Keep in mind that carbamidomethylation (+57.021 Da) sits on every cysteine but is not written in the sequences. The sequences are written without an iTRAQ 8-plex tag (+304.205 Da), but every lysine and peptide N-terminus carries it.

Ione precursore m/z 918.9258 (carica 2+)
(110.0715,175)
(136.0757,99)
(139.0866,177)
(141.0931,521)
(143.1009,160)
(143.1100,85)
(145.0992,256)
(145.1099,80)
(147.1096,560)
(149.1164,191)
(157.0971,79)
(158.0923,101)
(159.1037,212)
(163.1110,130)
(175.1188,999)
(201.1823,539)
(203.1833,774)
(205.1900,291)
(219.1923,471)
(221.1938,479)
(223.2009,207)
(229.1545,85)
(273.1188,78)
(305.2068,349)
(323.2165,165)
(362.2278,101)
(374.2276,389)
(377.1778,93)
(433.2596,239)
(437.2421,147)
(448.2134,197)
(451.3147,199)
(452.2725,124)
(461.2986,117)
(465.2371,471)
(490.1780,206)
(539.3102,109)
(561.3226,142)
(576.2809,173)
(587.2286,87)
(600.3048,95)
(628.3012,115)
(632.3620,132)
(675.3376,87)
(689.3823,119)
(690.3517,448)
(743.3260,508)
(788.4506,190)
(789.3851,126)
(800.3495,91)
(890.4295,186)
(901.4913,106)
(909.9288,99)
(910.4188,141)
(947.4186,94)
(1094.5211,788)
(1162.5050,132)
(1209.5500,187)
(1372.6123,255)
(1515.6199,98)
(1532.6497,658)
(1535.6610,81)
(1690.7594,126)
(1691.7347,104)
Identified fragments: {"175.1188": "y1+ +R", "377.1778": "y3+ +SD", "448.2134": "y4+ +A", "576.2809": "y5+ +Q", "675.3376": "y6+ +V", "789.3851": "y7+ +N", "890.4295": "y8+ +T", "1094.5211": "y10+ +GF", "1209.5500": "y11+ +D", "1372.6123": "y12+ +Y", "465.2371": "b1+ +C", "628.3012": "b2+ +Y", "743.3260": "b3+ +D", "800.3495": "b4+ +G", "947.4186": "b5+ +F", "1162.5050": "b7+ +TN", "158.0923": "y1-NH3+", "273.1188": "y2-NH3+", "437.2421": "a1+", "600.3048": "a2+", "909.9288": "precursor-H2O++", "910.4188": "precursor-NH3++", "136.0757": "Imm-Y"}
Potential peptides:
  CYDGFTNVQASDR: almost certain
Molecular formula: C70[13C]7H117N22[15N]O27S | Theoretical neutral mass: 1835.8415 Da | Mass error: -2.4 ppm | Share of listed intensity explained: 35% | Bonds covered: 11 of 12 | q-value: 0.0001 | Species: Penaeus vannamei | Neutral mass: 1835.837 Da | Order not fixed by the main ion series: S11-D12

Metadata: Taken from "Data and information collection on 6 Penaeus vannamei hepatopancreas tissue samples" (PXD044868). Sample: Penaeus vannamei. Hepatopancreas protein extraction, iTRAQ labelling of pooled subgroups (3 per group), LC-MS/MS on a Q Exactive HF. The sample: material: hepatopancreas; treatment: white spot syndrome virus infection; time: 12 h post infection. Peptides were produced with trypsin as the protease. Analysis was carried out on Q Exactive HF.